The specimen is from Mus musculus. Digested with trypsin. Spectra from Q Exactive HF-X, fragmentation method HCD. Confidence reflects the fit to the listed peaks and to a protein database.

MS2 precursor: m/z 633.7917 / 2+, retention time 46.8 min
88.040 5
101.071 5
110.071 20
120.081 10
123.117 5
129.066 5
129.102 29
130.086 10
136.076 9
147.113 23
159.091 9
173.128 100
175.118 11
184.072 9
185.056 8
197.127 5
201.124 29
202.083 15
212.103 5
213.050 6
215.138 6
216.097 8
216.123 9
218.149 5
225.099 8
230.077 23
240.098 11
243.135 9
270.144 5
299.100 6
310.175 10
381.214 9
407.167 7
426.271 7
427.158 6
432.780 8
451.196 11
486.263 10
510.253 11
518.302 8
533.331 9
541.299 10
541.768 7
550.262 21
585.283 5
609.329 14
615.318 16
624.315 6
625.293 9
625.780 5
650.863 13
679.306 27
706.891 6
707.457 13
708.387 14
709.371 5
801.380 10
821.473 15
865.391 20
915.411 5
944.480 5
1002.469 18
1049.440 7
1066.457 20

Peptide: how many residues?
Length: 10 residues.

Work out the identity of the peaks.
175.118 y1 +R; 451.196 y3 +M[Oxidation]E; 550.262 y4 +V; 679.306 y5 +E; 865.391 y6 +W; 1066.457 y8 +SN; 201.124 b2 +SI; 486.263 y4-CH4SO; 1049.440 y8-NH3; 270.144 b3-H2O; 173.128 a2; 159.091 W immonium

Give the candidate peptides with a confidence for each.
1) SISNWEVM[Oxidation]ER | secure